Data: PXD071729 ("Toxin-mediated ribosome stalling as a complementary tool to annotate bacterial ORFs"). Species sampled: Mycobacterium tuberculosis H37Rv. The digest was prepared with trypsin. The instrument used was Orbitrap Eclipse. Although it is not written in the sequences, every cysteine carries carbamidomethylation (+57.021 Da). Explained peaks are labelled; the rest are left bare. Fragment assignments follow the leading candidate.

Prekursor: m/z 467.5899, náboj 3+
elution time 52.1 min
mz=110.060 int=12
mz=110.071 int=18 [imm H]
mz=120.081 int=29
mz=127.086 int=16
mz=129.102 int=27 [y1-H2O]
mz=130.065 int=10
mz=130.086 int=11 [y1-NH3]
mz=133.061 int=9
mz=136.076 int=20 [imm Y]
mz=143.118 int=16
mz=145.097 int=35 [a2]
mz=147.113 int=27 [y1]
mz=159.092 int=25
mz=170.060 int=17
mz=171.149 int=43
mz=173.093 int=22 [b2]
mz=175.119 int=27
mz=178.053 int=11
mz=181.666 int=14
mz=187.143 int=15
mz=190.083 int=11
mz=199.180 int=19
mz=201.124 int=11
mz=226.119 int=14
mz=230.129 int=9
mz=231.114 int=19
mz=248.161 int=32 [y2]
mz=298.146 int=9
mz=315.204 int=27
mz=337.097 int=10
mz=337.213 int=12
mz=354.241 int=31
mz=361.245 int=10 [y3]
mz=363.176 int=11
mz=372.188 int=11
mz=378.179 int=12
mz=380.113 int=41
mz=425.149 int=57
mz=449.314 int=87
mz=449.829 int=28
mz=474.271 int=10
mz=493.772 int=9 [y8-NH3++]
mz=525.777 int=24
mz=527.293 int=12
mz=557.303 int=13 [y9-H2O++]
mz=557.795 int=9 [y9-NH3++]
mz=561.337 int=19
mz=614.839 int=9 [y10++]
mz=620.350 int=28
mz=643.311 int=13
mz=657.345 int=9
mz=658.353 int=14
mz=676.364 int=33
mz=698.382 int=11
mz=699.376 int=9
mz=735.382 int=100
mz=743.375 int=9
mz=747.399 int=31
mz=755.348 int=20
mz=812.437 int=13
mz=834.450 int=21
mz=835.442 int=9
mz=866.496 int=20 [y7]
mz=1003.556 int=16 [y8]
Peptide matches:
* ATPQHTYQILTK (prob. 0.99)
Share of listed intensity explained: 21%
Backbone bonds with an ion: 6 of 11
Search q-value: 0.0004
Order taken from the database: A1-T2, P3-Q4, T6-I9